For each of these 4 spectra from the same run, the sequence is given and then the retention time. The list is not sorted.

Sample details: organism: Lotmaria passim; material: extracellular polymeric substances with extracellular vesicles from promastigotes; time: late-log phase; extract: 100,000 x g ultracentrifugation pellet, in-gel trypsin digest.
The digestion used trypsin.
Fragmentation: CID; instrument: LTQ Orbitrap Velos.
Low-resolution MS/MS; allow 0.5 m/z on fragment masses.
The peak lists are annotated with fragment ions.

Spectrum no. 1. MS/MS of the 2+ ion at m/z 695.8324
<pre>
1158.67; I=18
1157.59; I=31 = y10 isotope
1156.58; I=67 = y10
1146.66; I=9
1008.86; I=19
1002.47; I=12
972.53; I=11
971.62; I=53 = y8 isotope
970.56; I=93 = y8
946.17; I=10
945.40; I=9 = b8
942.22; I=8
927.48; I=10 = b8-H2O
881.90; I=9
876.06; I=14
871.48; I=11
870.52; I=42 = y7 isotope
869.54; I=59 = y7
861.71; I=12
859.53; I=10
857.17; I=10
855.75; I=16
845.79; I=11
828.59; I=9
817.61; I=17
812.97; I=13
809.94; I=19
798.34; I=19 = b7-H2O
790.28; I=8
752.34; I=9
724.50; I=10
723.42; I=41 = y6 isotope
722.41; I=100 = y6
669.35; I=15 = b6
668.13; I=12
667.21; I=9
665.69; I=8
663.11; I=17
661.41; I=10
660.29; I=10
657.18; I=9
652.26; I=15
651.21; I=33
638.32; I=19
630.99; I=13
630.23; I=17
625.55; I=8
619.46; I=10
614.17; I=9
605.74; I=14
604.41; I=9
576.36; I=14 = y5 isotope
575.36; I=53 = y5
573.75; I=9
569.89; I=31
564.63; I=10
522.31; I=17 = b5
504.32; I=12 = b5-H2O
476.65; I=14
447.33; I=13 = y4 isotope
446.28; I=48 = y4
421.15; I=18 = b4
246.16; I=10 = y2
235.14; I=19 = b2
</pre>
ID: YAGETFFESLAR
ID confidence: very strong, 99%
Alternatives: n/a
tR = 92.3 min

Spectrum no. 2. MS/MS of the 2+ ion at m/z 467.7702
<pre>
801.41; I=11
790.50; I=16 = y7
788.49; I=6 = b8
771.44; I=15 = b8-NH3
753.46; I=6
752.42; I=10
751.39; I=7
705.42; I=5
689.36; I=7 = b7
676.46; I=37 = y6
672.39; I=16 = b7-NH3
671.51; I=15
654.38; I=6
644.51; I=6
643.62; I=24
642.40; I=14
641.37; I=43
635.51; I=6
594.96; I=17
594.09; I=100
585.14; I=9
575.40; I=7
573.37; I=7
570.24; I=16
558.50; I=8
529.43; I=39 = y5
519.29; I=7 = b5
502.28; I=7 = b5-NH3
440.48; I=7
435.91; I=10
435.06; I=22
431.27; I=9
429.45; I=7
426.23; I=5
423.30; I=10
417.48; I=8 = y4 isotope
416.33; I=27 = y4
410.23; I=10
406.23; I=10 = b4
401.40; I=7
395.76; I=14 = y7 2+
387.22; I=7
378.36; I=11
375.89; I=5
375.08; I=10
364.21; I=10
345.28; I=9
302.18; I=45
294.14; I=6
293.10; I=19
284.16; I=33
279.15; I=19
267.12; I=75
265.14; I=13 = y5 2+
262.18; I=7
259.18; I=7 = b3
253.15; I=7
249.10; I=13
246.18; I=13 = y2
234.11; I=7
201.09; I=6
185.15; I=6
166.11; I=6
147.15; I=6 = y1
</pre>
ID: SGNFLGIVK
ID confidence: very strong, 99%
Alternatives: n/a
tR = 59.7 min

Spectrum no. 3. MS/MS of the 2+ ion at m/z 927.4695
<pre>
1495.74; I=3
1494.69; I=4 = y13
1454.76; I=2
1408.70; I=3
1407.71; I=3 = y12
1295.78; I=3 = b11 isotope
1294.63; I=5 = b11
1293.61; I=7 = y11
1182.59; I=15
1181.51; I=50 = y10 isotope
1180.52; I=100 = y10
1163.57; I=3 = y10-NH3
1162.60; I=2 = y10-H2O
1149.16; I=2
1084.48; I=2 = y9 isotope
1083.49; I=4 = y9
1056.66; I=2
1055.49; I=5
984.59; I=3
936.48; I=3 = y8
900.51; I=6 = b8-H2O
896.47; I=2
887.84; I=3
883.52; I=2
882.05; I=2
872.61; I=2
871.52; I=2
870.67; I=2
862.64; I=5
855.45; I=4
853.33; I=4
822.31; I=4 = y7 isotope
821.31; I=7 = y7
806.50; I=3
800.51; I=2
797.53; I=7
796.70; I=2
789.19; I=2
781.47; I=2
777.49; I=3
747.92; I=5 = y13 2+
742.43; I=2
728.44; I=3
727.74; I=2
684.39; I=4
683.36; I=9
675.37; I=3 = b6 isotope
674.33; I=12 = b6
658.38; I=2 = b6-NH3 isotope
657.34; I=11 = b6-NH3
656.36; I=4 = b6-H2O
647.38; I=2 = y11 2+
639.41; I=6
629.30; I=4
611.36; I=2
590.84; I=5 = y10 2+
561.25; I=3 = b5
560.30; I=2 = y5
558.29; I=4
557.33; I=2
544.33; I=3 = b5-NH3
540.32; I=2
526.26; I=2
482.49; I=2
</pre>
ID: LFVSNLPFDC(+57.02)TNSALR
ID confidence: very strong, 99%
Alternatives: n/a
tR = 97.8 min

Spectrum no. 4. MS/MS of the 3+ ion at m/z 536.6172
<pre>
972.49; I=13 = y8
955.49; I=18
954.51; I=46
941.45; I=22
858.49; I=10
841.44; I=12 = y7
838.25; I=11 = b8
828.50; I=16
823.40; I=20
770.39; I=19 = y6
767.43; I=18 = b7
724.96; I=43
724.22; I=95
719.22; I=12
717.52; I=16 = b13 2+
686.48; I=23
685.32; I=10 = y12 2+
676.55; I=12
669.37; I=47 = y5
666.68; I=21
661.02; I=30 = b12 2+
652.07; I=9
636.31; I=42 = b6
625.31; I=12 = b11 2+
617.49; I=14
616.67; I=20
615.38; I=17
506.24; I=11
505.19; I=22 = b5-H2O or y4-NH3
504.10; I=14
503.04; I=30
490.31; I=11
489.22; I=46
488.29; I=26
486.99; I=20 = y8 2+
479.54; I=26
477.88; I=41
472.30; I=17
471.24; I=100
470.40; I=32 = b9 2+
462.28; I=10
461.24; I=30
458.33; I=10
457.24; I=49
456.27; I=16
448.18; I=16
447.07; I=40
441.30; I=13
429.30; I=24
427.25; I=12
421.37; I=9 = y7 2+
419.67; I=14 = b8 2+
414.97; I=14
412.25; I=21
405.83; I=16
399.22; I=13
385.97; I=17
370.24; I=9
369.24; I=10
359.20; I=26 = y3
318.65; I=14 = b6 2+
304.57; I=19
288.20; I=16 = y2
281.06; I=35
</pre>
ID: THGNLIMATFYALR
ID confidence: very strong, 99%
Alternatives: n/a
tR = 97.0 min